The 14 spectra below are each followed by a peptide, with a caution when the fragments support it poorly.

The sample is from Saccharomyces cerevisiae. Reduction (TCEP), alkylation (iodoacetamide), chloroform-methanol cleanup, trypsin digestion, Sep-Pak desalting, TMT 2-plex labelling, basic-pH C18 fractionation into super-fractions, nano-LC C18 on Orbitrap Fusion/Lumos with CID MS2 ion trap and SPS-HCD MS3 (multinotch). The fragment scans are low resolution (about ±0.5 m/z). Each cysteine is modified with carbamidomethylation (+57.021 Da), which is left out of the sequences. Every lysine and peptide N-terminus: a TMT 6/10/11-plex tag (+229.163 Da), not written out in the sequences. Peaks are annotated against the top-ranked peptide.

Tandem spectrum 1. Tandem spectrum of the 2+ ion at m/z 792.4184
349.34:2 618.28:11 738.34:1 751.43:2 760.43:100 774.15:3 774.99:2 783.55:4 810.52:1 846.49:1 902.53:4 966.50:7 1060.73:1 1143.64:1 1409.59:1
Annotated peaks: none made
Proposed sequence: no confident match

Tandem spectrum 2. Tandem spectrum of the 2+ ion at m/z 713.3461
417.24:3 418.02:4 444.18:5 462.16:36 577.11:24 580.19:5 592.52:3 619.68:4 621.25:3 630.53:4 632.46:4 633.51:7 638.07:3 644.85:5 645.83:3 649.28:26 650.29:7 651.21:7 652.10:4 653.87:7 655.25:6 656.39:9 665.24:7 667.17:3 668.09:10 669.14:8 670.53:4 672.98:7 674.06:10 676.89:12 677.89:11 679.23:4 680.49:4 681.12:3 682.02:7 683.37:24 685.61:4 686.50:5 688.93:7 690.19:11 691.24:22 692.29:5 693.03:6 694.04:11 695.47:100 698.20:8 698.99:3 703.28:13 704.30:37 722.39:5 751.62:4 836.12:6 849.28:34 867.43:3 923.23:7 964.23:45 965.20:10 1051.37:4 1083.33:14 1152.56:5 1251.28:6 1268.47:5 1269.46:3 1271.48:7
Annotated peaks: 462.16 y4 | 577.11 y5 +D | 923.23 y9 | 1083.33 y10 +C | 849.28 b6 | 964.23 b7 +D | 1051.37 b8 +S | 444.18 y4-H2O | 704.30 parent-H2O^2+ | 965.20 b7 isotope
Proposed sequence: LCSGSDDSTVR 99%

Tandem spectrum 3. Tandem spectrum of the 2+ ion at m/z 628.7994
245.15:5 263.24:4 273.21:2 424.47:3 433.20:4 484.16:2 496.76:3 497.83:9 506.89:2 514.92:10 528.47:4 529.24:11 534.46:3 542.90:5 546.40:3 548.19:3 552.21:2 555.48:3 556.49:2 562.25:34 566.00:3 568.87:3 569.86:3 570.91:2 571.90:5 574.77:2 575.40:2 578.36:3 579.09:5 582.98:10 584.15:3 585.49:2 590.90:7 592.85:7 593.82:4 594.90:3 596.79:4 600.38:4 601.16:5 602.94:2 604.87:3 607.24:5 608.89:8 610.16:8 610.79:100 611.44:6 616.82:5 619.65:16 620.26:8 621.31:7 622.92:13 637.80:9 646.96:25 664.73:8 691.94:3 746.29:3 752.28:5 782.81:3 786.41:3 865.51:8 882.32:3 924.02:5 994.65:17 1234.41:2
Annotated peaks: none made
Proposed sequence: none found

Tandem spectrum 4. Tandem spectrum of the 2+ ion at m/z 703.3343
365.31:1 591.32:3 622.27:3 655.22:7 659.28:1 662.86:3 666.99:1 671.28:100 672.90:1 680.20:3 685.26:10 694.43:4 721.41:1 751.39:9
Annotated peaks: none made
Proposed sequence: no peptide assigned

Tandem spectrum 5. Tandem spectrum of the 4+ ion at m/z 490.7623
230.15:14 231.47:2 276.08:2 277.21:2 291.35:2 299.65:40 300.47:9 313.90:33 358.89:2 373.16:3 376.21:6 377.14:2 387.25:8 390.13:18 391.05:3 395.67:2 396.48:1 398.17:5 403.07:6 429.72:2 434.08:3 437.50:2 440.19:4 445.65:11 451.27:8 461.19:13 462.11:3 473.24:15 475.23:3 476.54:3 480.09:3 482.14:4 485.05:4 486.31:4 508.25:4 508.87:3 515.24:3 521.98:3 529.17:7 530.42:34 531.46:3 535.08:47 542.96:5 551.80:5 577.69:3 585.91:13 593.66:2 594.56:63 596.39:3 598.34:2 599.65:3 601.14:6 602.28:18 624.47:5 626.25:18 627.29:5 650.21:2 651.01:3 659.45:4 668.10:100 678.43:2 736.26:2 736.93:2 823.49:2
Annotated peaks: 376.21 y1 +K | 473.24 y5^2+ | 530.42 y6^2+ +N | 594.56 y7^2+ +Q | 668.10 y8^2+ +F | 445.65 y8^3+ | 390.13 b1 +C | 626.25 b3 +VH | 313.90 b3^2+ | 451.27 b5^2+ +FQ | 508.25 b6^2+ +N | 551.80 b7^2+ +S | 461.19 a2 | 377.14 y1 isotope | 391.05 b1 isotope | 627.29 b3 isotope
Proposed sequence: CVHFQNSYYRK 99%

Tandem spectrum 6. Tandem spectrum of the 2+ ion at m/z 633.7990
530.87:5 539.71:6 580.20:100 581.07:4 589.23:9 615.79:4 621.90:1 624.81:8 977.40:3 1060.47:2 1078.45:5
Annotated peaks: none made
Proposed sequence: unidentified

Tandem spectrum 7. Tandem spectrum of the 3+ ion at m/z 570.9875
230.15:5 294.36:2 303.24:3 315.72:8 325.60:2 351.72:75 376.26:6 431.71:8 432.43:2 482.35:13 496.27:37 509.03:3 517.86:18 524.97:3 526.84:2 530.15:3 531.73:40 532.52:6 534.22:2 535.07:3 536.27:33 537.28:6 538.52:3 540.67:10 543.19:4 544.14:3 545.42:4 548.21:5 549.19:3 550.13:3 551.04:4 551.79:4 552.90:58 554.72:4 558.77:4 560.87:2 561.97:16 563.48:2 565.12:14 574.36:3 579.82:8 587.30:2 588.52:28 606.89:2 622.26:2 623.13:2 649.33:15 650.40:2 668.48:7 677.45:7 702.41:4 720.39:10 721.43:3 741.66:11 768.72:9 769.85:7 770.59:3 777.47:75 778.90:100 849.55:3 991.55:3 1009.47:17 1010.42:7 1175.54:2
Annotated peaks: 376.26 y1 +K | 536.27 y2 +C | 649.33 y3 +I | 720.39 y4 +A | 849.55 y5 +E | 1009.47 y6 +C | 587.30 b1 +K | 702.41 b2 +D | 351.72 b2^2+ | 431.71 b3^2+ +C | 991.55 b4 +E | 496.27 b4^2+ | 531.73 b5^2+ +A | 1175.54 b6 +I | 588.52 b6^2+ | 668.48 b7^2+ +C | 579.82 b6-NH3^2+ or b6-H2O^2+ | 565.12 parent-H2O^3+ | 537.28 y2 isotope | 650.40 y3 isotope | 721.43 y4 isotope | 1010.42 y6 isotope
Proposed sequence: KDCEAICK 99%

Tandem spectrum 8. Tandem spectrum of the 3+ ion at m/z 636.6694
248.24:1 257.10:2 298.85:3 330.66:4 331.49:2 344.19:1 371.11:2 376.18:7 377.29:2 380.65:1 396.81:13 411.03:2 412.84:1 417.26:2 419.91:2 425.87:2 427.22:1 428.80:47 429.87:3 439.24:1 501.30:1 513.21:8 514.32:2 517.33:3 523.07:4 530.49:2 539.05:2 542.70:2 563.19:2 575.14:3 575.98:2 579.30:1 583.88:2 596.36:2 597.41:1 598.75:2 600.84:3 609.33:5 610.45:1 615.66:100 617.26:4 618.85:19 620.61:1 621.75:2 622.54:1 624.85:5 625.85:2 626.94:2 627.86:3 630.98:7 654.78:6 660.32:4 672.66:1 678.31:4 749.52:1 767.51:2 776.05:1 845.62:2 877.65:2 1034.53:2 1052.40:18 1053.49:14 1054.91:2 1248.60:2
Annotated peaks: 376.18 y1 +K | 513.21 y2 +H | 257.10 y2^2+ | 330.66 y3^2+ +M[+15.9949] | 428.80 y5^2+ +PV | 615.66 y9^2+ | 678.31 b4 | 1052.40 b8 | 575.14 b9^2+ +P | 1248.60 b10 +V | 624.85 b10^2+ | 377.29 y1 isotope | 514.32 y2 isotope | 1053.49 b8 isotope
Proposed sequence: SVFDATSDPVM[+15.9949]HK 99%

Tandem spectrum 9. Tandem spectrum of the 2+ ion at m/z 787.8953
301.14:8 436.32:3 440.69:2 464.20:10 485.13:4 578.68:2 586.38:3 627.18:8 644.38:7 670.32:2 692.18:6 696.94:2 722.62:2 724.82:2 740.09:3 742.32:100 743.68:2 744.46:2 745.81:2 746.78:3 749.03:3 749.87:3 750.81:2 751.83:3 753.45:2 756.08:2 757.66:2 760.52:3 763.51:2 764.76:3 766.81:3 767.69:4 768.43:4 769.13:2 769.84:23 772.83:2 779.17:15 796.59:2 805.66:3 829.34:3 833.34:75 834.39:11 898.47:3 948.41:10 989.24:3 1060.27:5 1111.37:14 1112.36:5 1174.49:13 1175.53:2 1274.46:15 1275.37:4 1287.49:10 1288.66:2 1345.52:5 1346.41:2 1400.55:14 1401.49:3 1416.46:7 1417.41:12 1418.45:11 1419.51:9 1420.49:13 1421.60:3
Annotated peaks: 586.38 y5 | 833.34 y7 +SC | 948.41 y8 +D | 1111.37 y9 +Y | 1274.46 y10 +Y | 301.14 b1 +A | 464.20 b2 +Y | 627.18 b3 +Y | 742.32 b4 +D | 829.34 b5 +S | 989.24 b6 +C | 1060.27 b7 +A | 1174.49 b8 +N | 1287.49 b9 +I | 1400.55 b10 +L | 436.32 a2 | 834.39 y7 isotope | 1112.36 y9 isotope | 1175.53 b8 isotope | 1275.37 y10 isotope | 1288.66 b9 isotope | 1401.49 b10 isotope
Proposed sequence: AYYDSCANILR 99%

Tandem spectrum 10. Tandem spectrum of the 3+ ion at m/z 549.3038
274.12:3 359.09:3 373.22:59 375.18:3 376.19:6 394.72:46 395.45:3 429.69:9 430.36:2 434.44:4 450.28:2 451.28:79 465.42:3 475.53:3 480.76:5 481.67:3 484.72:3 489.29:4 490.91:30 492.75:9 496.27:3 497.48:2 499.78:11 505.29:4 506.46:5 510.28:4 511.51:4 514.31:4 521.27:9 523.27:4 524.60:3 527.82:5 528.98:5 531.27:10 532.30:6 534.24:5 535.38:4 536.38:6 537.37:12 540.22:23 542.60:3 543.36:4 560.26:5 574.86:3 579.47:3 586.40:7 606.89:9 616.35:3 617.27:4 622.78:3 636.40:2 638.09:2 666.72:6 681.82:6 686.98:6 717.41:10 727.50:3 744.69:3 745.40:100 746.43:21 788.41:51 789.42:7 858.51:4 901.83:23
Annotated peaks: 274.12 y2 +VR | 375.18 y3 +T | 745.40 y6 +PCL | 373.22 y6^2+ | 858.51 y7 +L | 429.69 y7^2+ | 465.42 y8^2+ +A | 531.27 y9^2+ +M | 430.36 b2 +AE | 586.40 b4 +VG | 717.41 b5 +M | 788.41 b6 +A | 394.72 b6^2+ | 451.28 b7^2+ +L | 499.78 b8^2+ +P | 490.91 b8-H2O^2+ | 746.43 y6 isotope | 789.42 b6 isotope
Proposed sequence: AEVGMALPCLTVR 99%

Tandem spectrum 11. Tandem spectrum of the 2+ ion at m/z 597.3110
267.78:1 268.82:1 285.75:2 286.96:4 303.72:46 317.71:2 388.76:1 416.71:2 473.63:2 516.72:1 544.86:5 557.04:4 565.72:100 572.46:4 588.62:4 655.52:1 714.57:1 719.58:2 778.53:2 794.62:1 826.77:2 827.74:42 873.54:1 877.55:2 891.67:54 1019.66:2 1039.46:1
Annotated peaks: 572.46 b4 | 719.58 b5 +M[+15.9949] | 891.67 b7 +GD | 1019.66 b8 +Q | 588.62 parent-H2O^2+
Proposed sequence: SVGVM[+15.9949]GDQR 99%

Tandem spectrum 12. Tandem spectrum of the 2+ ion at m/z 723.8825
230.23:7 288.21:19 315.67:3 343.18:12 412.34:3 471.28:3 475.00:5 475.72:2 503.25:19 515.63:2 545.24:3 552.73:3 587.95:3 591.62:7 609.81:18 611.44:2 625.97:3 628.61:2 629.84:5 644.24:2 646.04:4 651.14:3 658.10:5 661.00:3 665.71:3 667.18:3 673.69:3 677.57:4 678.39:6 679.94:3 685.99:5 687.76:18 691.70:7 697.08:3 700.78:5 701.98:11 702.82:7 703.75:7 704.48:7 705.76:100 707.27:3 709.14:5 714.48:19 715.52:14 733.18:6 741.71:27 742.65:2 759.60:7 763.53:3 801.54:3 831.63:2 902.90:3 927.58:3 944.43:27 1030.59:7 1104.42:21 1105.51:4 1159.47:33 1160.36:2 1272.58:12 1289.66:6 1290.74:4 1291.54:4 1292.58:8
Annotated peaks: 288.21 y2 +LR | 545.24 y5 +GAE | 944.43 y9 | 1104.42 y10 +C | 552.73 y10^2+ | 343.18 b1 +L | 503.25 b2 +C | 1030.59 b8 | 1159.47 b9 +E | 1272.58 b10 +L | 471.28 y4-NH3 | 1105.51 y10 isotope | 1160.36 b9 isotope
Proposed sequence: LCPNSTGAELR 99%

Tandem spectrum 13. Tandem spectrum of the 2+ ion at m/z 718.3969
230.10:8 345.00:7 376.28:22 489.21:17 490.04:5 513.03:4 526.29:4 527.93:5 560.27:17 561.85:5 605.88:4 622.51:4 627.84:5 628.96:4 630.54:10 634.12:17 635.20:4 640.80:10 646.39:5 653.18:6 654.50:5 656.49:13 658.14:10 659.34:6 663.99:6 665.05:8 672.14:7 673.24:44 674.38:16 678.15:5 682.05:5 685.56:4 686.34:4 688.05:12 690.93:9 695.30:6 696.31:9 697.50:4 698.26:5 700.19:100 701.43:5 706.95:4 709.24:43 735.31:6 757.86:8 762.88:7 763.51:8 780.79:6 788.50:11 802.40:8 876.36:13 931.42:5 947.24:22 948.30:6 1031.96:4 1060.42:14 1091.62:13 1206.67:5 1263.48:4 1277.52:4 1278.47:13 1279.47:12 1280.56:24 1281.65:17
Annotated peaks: 376.28 y1 +K | 489.21 y2 +L | 560.27 y3 +A | 673.24 y4 +L | 802.40 y5 +E | 931.42 y6 +E | 1091.62 y7 +C | 345.00 b1 +D | 634.12 b3 +CE | 876.36 b5 +EL | 947.24 b6 +A | 1060.42 b7 +L | 656.49 y4-NH3 | 709.24 parent-H2O^2+ | 490.04 y2 isotope | 635.20 b3 isotope | 674.38 y4 isotope | 948.30 b6 isotope
Proposed sequence: DCEELALK 99%

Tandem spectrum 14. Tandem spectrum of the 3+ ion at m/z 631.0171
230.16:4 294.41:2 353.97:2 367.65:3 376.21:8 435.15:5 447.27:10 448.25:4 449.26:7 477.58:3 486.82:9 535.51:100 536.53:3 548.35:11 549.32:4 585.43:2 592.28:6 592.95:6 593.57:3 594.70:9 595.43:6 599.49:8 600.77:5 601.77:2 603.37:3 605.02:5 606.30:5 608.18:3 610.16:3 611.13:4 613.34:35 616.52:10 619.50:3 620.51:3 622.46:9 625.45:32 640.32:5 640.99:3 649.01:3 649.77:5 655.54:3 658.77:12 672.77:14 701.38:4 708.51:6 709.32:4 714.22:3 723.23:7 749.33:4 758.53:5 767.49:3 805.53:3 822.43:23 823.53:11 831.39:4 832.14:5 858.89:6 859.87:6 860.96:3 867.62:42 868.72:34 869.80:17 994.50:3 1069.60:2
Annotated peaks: 376.21 y1 +K | 447.27 y2 +A | 548.35 y3 +T | 708.51 y4 +C | 822.43 y5 +N | 994.50 y7 +GD | 449.26 b3^2+ +KFY | 1069.60 b5 +GD | 535.51 b5^2+ | 592.28 b6^2+ +N | 672.77 b7^2+ +C | 758.53 b9^2+ +TA | 448.25 y2 isotope | 549.32 y3 isotope | 823.53 y5 isotope
Proposed sequence: KFYGDNCTAK 99%